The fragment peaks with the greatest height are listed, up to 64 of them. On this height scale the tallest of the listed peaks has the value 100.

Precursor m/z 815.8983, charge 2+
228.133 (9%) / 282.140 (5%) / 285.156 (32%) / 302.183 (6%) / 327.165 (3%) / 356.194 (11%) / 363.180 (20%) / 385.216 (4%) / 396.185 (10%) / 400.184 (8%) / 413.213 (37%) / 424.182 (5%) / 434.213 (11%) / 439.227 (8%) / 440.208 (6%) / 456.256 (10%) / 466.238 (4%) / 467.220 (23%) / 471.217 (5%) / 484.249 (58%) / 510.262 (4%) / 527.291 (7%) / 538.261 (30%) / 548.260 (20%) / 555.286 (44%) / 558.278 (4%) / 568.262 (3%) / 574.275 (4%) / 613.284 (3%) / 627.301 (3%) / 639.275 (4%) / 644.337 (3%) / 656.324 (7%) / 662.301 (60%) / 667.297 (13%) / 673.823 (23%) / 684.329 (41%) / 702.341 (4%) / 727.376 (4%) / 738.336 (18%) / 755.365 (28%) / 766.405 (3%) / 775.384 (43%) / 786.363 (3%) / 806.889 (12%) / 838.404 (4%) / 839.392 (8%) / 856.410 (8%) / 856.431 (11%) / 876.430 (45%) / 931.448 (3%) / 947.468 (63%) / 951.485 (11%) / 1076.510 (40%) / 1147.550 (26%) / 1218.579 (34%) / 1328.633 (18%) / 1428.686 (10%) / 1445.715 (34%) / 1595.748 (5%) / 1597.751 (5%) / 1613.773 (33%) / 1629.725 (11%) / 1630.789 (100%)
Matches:
1. ANVQAAEATLNNAGMR [0.99]
PTMs: none
Formula: C65H111N23O24S
Monoisotopic mass: 1629.7893 Da
From protein: Secretion protein HlyD family protein (Amuc_1382, B2UKT3)
Protein's organism: Akkermansia muciniphila
Observed mass: 1629.782 Da
Residues whose order the peaks leave open: A1-N2, G14-R16
Assigned peaks:
228.133 (9%) "int VQ" / 282.140 (5%) "n/a" / 285.156 (32%) "b3" / 302.183 (6%) "n/a" / 327.165 (3%) "n/a" / 356.194 (11%) "n/a" / 363.180 (20%) "y3" / 385.216 (4%) "a4" / 396.185 (10%) "b4-NH3" / 400.184 (8%) "n/a" / 413.213 (37%) "b4" / 424.182 (5%) "n/a" / 434.213 (11%) "y4" / 439.227 (8%) "n/a" / 440.208 (6%) "n/a" / 456.256 (10%) "a5" / 466.238 (4%) "b5-H2O" / 467.220 (23%) "b5-NH3" / 471.217 (5%) "n/a" / 484.249 (58%) "b5" / 510.262 (4%) "n/a" / 527.291 (7%) "a6" / 538.261 (30%) "b6-NH3" / 548.260 (20%) "y5" / 555.286 (44%) "b6" / 558.278 (4%) "n/a" / 568.262 (3%) "n/a" / 574.275 (4%) "y11^2" / 613.284 (3%) "n/a" / 627.301 (3%) "n/a" / 639.275 (4%) "n/a" / 644.337 (3%) "n/a" / 656.324 (7%) "n/a" / 662.301 (60%) "y6" / 667.297 (13%) "b7-NH3" / 673.823 (23%) "y13^2" / 684.329 (41%) "b7" / 702.341 (4%) "n/a" / 727.376 (4%) "n/a" / 738.336 (18%) "b8-NH3" / 755.365 (28%) "b8" / 766.405 (3%) "n/a" / 775.384 (43%) "y7" / 786.363 (3%) "n/a" / 806.889 (12%) "p-H2O^2" / 838.404 (4%) "b9-H2O" / 839.392 (8%) "b9-NH3" / 856.410 (8%) "b9" / 856.431 (11%) "n/a" / 876.430 (45%) "y8" / 931.448 (3%) "n/a" / 947.468 (63%) "y9" / 951.485 (11%) "b10-H2O" / 1076.510 (40%) "y10" / 1147.550 (26%) "y11" / 1218.579 (34%) "y12" / 1328.633 (18%) "y13-H2O" / 1428.686 (10%) "y14-NH3" / 1445.715 (34%) "y14" / 1595.748 (5%) "n/a" / 1597.751 (5%) "n/a" / 1613.773 (33%) "n/a" / 1629.725 (11%) "n/a" / 1630.789 (100%) "p"

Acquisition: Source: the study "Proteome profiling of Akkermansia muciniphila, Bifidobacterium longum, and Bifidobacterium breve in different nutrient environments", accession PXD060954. Sample: Akkermansia muciniphila ATCC BAA-835. Experimental condition: strain: ATCC BAA-835; treatment: monoculture; medium: BHI base medium; material: cell pellet; time: 24 h. Enzyme used for proteolysis: trypsin. Run on timsTOF Pro.